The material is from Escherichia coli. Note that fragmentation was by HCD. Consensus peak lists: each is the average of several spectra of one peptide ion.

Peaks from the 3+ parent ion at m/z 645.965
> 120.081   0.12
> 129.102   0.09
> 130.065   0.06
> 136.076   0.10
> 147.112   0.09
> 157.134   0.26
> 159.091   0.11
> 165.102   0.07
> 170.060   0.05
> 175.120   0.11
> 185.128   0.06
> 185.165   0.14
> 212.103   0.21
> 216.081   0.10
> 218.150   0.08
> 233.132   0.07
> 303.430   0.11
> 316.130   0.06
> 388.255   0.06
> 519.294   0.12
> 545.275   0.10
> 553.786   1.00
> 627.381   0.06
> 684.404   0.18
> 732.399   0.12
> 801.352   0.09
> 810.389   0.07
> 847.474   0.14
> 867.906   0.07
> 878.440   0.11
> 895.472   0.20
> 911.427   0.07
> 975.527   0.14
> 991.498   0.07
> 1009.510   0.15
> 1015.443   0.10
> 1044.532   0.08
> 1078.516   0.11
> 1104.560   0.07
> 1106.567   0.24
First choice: NSDSNDMKHFMQNVLR (probable, 90%)
Molecular formula: C79H126N26O27S2
Fragment assignments: 175.120 -> y1, 1044.532 -> y8, 810.389 -> y13^2, 867.906 -> y14^2, 911.427 -> y15^2, 120.081 -> imm. F